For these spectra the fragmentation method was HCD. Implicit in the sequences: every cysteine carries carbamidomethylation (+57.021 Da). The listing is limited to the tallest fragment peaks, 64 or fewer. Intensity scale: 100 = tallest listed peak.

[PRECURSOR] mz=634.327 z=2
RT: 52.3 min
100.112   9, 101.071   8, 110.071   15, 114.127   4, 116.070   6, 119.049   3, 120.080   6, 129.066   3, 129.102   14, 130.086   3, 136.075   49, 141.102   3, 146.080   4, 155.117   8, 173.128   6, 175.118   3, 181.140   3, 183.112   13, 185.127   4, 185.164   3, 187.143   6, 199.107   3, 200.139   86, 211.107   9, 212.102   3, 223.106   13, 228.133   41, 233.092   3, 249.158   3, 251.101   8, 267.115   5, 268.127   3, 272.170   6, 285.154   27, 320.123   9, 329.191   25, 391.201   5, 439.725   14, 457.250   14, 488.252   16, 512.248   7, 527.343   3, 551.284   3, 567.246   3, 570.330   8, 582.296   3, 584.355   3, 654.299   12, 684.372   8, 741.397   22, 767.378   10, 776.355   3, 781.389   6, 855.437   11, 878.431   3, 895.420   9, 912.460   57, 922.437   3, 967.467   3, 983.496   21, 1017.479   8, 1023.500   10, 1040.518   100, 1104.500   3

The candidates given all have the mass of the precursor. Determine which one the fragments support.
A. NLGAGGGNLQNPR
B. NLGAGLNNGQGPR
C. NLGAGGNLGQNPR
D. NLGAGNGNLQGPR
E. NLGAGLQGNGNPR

Select D (NLGAGNGNLQGPR). Ion matches (b and y): 9 for A, 10 for B, 9 for C, 13 for D and 8 for E.

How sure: very high, 99%
Ions assigned: imm(Q) (101.071), int GA (129.066), y1 (175.118), a2 (200.139), b2-NH3 (211.107), b2 (228.133), b3-NH3 (268.127), y2 (272.170), b3 (285.154), y3 (329.191), y4 (457.250), y11-NH3^2 (512.248), b7-NH3 (567.246), y5 (570.330), y6 (684.372), y7 (741.397), y8 (855.437), y9 (912.460), b10-NH3 (922.437), y10 (983.496), y11-NH3 (1023.500), y11 (1040.518)